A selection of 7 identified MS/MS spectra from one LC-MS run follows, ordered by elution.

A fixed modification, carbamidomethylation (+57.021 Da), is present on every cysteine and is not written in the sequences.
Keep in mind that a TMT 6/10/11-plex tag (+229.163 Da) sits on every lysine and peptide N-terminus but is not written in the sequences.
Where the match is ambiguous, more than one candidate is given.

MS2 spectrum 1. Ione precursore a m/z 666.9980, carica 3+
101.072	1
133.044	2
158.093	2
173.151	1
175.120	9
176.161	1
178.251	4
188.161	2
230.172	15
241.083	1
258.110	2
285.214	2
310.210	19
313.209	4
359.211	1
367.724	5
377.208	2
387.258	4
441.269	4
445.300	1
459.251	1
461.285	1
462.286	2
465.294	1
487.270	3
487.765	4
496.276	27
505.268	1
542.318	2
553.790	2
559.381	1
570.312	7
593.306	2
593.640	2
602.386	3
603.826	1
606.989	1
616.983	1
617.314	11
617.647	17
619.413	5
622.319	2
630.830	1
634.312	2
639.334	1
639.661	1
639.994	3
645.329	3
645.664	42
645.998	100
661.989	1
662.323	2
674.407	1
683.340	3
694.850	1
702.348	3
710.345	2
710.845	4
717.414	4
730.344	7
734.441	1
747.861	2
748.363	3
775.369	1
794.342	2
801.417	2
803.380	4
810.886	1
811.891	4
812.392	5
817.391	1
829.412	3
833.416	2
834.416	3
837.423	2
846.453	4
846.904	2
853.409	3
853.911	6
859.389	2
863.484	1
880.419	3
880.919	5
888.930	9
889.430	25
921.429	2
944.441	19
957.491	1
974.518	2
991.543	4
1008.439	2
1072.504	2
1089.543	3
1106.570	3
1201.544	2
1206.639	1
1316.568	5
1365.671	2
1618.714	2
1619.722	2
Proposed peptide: M[Oxidation]QECVDQEDSKR (almost certain)
Fragment annotation:
| m/z | ion |
|---|---|
| 645.664 | parent-CH4SO³⁺ |
| 496.276 | y6²⁺ |
| 944.441 | b6-CH4SO |
| 310.210 | y3²⁺ |
| 230.172 | whole tag |
| 175.120 | y1 |
| 730.344 | b4-CH4SO |
| 570.312 | b3-CH4SO |
| 1316.568 | b9-CH4SO |
| 367.724 | y4²⁺ |
| 619.413 | y3 |
| 812.392 | y11²⁺ isotope |
| 487.765 | y6-NH3²⁺ |
| 811.891 | y11²⁺ |
| 441.269 | b2-CH4SO |
| 803.380 | y11-NH3²⁺ |
| 991.543 | y6 |
| 846.453 | y5-NH3 |
| 717.414 | y4-NH3 |
| 487.270 | y6-H2O²⁺ |
| 1106.570 | y7 |
| 602.386 | y3-NH3 |
| 829.412 | b5-CH4SO |
| 683.340 | y9²⁺ |
| 1089.543 | y7-NH3 |
| 748.363 | y10²⁺ isotope |
| 747.861 | y10²⁺ |
| 133.044 | Imm-C(cam) |
| 634.312 | b3 |
| 1008.439 | b6 |
| 974.518 | y6-NH3 |
| 1201.544 | b8-CH4SO |
| 1365.671 | y9 |
| 1072.504 | b7-CH4SO |
| 553.790 | y7²⁺ |
| 794.342 | b4 |
| 377.208 | b1 |
| 158.093 | y1-NH3 |
| 734.441 | y4 |
| 359.211 | y4-NH3²⁺ |
| 101.072 | Imm-Q |
| 505.268 | b2 |
| 863.484 | y5 |

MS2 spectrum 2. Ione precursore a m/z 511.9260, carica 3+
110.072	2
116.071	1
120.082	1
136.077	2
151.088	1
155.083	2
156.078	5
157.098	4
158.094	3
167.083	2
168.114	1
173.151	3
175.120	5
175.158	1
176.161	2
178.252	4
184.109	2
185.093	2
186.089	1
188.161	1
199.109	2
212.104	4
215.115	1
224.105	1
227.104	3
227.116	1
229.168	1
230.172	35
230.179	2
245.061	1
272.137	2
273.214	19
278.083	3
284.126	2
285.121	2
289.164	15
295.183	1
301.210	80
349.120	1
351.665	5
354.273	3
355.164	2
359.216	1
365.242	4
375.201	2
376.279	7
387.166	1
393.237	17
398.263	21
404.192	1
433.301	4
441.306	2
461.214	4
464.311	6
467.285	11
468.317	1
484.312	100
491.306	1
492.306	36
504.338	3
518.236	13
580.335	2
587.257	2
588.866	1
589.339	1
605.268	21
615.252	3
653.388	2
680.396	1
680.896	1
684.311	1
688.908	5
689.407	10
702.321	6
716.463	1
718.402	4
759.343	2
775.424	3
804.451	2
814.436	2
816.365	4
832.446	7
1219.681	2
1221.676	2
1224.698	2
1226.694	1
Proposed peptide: YVPEGGPSGGDGGR (almost certain)
Fragment annotation:
| m/z | ion |
|---|---|
| 492.306 | b2 |
| 230.172 | whole tag |
| 605.268 | y7 |
| 393.237 | b1 |
| 289.164 | y3 |
| 518.236 | y6 |
| 832.446 | b6 |
| 464.311 | a2 |
| 702.321 | y8 |
| 175.120 | y1 |
| 351.665 | y8²⁺ |
| 718.402 | b4 |
| 365.242 | a1 |
| 461.214 | y5 |
| 816.365 | y10 |
| 212.104 | int(GGP) |
| 775.424 | b5 |
| 158.094 | y1-NH3 |
| 814.436 | b6-H2O |
| 284.126 | int(PEG) |
| 136.077 | Imm-Y |
| 804.451 | a6 |
| 587.257 | y7-H2O |
| 272.137 | y3-NH3 |
| 759.343 | y9 |
| 404.192 | y4 |
| 684.311 | y8-H2O |
| 387.166 | y4-NH3 |
| 215.115 | y2-NH3 |

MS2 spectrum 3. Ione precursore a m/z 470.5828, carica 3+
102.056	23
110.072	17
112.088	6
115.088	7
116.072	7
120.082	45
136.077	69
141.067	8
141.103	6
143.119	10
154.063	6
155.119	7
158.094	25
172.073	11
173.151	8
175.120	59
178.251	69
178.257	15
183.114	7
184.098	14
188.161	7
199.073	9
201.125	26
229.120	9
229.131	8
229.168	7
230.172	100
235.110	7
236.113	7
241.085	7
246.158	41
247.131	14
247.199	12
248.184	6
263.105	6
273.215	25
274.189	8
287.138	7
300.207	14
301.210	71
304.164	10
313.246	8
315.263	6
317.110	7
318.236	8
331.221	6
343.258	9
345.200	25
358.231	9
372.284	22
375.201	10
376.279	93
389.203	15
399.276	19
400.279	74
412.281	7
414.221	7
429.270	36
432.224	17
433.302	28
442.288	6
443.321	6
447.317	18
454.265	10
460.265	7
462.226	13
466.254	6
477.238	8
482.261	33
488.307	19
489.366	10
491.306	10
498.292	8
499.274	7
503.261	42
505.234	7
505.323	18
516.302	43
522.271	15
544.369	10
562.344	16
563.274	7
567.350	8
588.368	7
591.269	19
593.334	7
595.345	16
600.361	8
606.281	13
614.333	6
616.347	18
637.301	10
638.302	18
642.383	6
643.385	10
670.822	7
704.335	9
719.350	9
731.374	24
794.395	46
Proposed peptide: AQSYDIAQER (almost certain)
Fragment annotation:
| m/z | ion |
|---|---|
| 230.172 | whole tag |
| 301.210 | b1 |
| 136.077 | Imm-Y |
| 175.120 | y1 |
| 794.395 | b5 |
| 516.302 | b3 |
| 503.261 | y4 |
| 429.270 | b2 |
| 273.215 | a1 |
| 158.094 | y1-NH3 |
| 731.374 | y6 |
| 102.056 | Imm-E |
| 488.307 | a3 |
| 616.347 | y5 |
| 432.224 | y3 |
| 304.164 | y2 |
| 498.292 | b3-H2O |
| 287.138 | y2-NH3 |
| 499.274 | b3-NH3 |
| 112.088 | Imm-R-NH3 |

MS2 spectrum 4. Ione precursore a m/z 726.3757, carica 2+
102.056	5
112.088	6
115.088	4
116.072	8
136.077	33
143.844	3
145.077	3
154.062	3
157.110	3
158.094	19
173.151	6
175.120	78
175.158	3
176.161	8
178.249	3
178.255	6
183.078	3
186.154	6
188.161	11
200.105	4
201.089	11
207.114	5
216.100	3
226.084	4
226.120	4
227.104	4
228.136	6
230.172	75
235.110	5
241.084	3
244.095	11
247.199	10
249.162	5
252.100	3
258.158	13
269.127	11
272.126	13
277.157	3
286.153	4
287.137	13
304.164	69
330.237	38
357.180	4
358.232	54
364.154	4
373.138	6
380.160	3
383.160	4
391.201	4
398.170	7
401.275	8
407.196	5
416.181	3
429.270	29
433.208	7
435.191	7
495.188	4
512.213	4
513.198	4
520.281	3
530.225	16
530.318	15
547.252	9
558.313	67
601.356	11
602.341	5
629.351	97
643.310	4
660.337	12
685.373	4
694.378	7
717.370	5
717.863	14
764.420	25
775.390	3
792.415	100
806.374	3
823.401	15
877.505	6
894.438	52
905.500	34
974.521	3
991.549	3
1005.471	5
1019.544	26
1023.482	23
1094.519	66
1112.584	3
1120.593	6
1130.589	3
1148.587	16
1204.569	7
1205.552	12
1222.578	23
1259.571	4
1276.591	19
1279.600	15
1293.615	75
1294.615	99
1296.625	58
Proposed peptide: QAEAYLNEER (almost certain)
Fragment annotation:
| m/z | ion |
|---|---|
| 792.415 | b5 |
| 629.351 | b4 |
| 175.120 | y1 |
| 230.172 | whole tag |
| 304.164 | y2 |
| 558.313 | b3 |
| 1094.519 | y9 |
| 358.232 | b1 |
| 894.438 | y7 |
| 330.237 | a1 |
| 905.500 | b6 |
| 136.077 | Imm-Y |
| 429.270 | b2 |
| 1019.544 | b7 |
| 764.420 | a5 |
| 1023.482 | y8 |
| 158.094 | y1-NH3 |
| 530.225 | y4-NH3 |
| 1148.587 | b8 |
| 530.318 | a3 |
| 823.401 | y6 |
| 717.863 | parent-NH3²⁺ |
| 272.126 | int(AEA) |
| 287.137 | y2-NH3 |
| 660.337 | y5 |
| 601.356 | a4 |
| 244.095 | int(NE) |
| 201.089 | int(AE) |
| 547.252 | y4 |
| 401.275 | a2 |
| 433.208 | y3 |
| 435.191 | int(AEAY) |
| 877.505 | a6 |
| 228.136 | int(LN) |
| 1120.593 | a8 |
| 373.138 | int(NEE) |
| 112.088 | Imm-R-NH3 |
| 249.162 | int(YL-CO) |
| 235.110 | int(AY) |
| 717.370 | parent-H2O²⁺ |
| 1005.471 | y8-H2O |
| 102.056 | Imm-E |
| 207.114 | int(AY-CO) |
| 643.310 | y5-NH3 |
| 286.153 | y2-H2O |
| 391.201 | int(YLN) |
| 357.180 | int(LNE) |
| 364.154 | int(EAY) |
| 226.084 | int(NE-H2O) |
| 991.549 | a7 |
| 277.157 | int(YL) |
| 216.100 | int(NE-CO) |
| 806.374 | y6-NH3 |
| 775.390 | b5-NH3 |
| 157.110 | y1-H2O |
| 416.181 | y3-NH3 |
| 183.078 | int(AE-H2O) |

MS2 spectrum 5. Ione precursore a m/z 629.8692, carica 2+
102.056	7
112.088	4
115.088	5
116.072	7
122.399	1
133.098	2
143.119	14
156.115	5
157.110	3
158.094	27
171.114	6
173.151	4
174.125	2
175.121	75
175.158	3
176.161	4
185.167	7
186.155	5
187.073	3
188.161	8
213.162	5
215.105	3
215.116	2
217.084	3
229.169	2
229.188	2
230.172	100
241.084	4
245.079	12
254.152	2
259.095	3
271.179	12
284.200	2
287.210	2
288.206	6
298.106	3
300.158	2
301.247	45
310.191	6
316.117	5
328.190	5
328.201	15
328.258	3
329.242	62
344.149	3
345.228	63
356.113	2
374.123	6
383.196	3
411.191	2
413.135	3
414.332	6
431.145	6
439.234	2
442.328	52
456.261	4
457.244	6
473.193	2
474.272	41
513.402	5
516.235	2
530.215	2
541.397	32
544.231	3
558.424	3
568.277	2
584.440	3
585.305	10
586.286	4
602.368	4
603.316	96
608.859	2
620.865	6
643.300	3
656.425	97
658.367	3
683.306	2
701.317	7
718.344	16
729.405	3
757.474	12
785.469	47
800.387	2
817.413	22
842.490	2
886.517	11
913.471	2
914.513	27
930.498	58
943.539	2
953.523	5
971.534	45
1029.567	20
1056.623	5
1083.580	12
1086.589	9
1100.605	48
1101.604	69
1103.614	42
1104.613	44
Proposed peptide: VLVDEEGLR (almost certain)
Fragment annotation:
| m/z | ion |
|---|---|
| 230.172 | whole tag |
| 656.425 | b4 |
| 603.316 | y5 |
| 175.121 | y1 |
| 345.228 | y3 |
| 329.242 | b1 |
| 930.498 | y8 |
| 442.328 | b2 |
| 785.469 | b5 |
| 971.534 | b7 |
| 301.247 | a1 |
| 474.272 | y4 |
| 541.397 | b3 |
| 914.513 | b6 |
| 158.094 | y1-NH3 |
| 817.413 | y7 |
| 718.344 | y6 |
| 328.201 | y3-NH3 |
| 143.119 | int(GL-CO) |
| 757.474 | a5 |
| 271.179 | y2-NH3 |
| 245.079 | int(DE) |
| 886.517 | a6 |
| 585.305 | y5-H2O |
| 102.056 | Imm-E |
| 185.167 | int(LV-CO) |
| 701.317 | y6-NH3 |
| 171.114 | int(GL) |
| 414.332 | a2 |
| 374.123 | int(DEE) |
| 431.145 | int(DEEG) |
| 288.206 | y2 |
| 620.865 | parent-H2O²⁺ |
| 457.244 | y4-NH3 |
| 213.162 | int(LV) |
| 328.190 | int(LVD) |
| 316.117 | int(EEG) |
| 513.402 | a3 |
| 953.523 | b7-H2O |
| 241.084 | int(EE-H2O) |
| 586.286 | y5-NH3 |
| 456.261 | y4-H2O |
| 112.088 | Imm-R-NH3 |
| 215.105 | int(VD) |
| 259.095 | int(EE) |
| 217.084 | int(DE-CO) |
| 344.149 | int(VDE) |
| 187.073 | int(EG) |
| 298.106 | int(EEG-H2O) |
| 157.110 | y1-H2O |
| 943.539 | a7 |
| 356.113 | int(DEE-H2O) |
| 913.471 | y8-NH3 |
| 473.193 | int(VDEE) |
| 800.387 | y7-NH3 |
| 300.158 | int(EGL) |

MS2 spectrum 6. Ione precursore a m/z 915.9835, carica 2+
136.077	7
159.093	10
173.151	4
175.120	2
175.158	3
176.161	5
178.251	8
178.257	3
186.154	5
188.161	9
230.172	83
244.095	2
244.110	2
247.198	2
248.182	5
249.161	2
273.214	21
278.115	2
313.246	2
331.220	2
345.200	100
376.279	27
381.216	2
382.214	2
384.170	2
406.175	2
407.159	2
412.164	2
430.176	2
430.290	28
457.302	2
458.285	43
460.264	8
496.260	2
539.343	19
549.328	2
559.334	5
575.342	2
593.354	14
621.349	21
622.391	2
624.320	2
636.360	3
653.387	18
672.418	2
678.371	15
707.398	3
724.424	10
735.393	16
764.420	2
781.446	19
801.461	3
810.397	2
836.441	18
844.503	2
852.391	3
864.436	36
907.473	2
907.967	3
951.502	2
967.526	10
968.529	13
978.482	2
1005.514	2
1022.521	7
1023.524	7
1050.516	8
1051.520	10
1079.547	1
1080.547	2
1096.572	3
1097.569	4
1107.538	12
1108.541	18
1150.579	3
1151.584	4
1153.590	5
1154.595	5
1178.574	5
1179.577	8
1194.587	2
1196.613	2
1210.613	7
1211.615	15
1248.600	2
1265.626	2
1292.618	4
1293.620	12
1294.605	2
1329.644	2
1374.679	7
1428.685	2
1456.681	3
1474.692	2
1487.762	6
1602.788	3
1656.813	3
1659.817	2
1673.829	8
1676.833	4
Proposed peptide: DLYGGEWGANYK (almost certain)
Fragment annotation:
| m/z | ion |
|---|---|
| 345.200 | b1 |
| 230.172 | whole tag |
| 458.285 | b2 |
| 864.436 | b6 |
| 430.290 | a2 |
| 376.279 | y1 |
| 621.349 | b3 |
| 781.446 | y5 |
| 539.343 | y2 |
| 653.387 | y3 |
| 836.441 | a6 |
| 735.393 | b5 |
| 678.371 | b4 |
| 593.354 | a3 |
| 1107.538 | b8 |
| 724.424 | y4 |
| 159.093 | Imm-W |
| 967.526 | y6 |
| 1051.520 | b7 isotope |
| 1050.516 | b7 |
| 1210.613 | y9 |
| 136.077 | Imm-Y |
| 1023.524 | a7 isotope |
| 1022.521 | a7 |
| 1154.595 | y8 isotope |
| 1178.574 | b9 |
| 1153.590 | y8 |
| 1292.618 | b10 |
| 1097.569 | y7 isotope |
| 907.967 | parent-NH3²⁺ isotope |
| 1096.572 | y7 |
| 1150.579 | a9 |
| 636.360 | y3-NH3 |
| 707.398 | y4-NH3 |
| 907.473 | parent-NH3²⁺ |
| 764.420 | y5-NH3 |
| 244.110 | int(WG) |
| 244.095 | int(GGE) |
| 278.115 | int(NY) |
| 407.159 | int(YGGE) |
| 430.176 | int(GGEW) |
| 406.175 | int(GANY) |
| 1079.547 | y7-NH3 |

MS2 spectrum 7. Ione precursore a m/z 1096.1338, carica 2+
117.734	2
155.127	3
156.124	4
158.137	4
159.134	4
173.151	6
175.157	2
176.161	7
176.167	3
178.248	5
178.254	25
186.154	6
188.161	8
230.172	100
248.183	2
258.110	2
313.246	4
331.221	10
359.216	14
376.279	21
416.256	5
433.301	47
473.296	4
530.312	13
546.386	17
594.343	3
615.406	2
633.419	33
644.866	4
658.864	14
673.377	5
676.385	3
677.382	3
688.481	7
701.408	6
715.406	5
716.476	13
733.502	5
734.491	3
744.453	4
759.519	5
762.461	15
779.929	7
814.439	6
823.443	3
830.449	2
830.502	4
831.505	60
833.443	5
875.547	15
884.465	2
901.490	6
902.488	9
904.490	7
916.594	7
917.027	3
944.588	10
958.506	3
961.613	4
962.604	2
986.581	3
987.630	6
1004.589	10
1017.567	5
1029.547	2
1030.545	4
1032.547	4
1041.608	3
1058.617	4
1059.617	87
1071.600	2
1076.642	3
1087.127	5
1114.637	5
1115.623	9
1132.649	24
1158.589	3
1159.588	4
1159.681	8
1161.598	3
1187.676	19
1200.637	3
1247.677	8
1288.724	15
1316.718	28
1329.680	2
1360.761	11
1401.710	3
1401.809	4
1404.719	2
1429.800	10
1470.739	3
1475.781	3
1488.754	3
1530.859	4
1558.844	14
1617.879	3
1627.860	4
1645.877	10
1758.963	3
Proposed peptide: EKDLDQELESLGK (almost certain)
Fragment annotation:
| m/z | ion |
|---|---|
| 230.172 | whole tag |
| 1059.617 | b5 |
| 831.505 | b3 |
| 433.301 | y2 |
| 633.419 | y4 |
| 1316.718 | b7 |
| 1132.649 | y8 |
| 376.279 | y1 |
| 1187.676 | b6 |
| 546.386 | y3 |
| 762.461 | y5 |
| 875.547 | y6 |
| 1288.724 | a7 |
| 658.864 | b7²⁺ |
| 359.216 | b1 |
| 1558.844 | b9 |
| 716.476 | b2 |
| 1360.761 | y10 |
| 1645.877 | b10 |
| 944.588 | b4 |
| 331.221 | a1 |
| 1429.800 | b8 |
| 1004.589 | y7 |
| 1115.623 | y8-NH3 |
| 1247.677 | y9 |
| 1159.681 | a6 |
| 916.594 | a4 |
| 779.929 | b9²⁺ |
| 688.481 | a2 |
| 814.439 | b10-H2O²⁺ |
| 701.408 | int(KDLD) |
| 1087.127 | parent-H2O²⁺ |
| 715.406 | b8²⁺ |
| 1114.637 | y8-H2O |
| 744.453 | y5-H2O |
| 1627.860 | b10-H2O |
| 1401.809 | a8 |
| 473.296 | int(KD) |
| 1530.859 | a9 |
| 1758.963 | b11 |
| 1475.781 | y11 |
| 594.343 | b6²⁺ |
| 1617.879 | a10 |
| 1041.608 | b5-H2O |
| 917.027 | y12²⁺ |
| 823.443 | b10²⁺ |
| 986.581 | y7-H2O |
| 615.406 | y4-H2O |
| 258.110 | int(QE) |

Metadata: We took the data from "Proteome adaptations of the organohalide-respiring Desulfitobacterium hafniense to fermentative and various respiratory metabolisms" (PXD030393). This sample is of Desulfitobacterium hafniense DCB-2 origin. Recorded for this sample: strain: DCB-2; material: cells; extract: OFF-Gel peptide fraction; fraction: 01. Protease: trypsin. The spectra come from Orbitrap Fusion Lumos, and fragmentation was by HCD.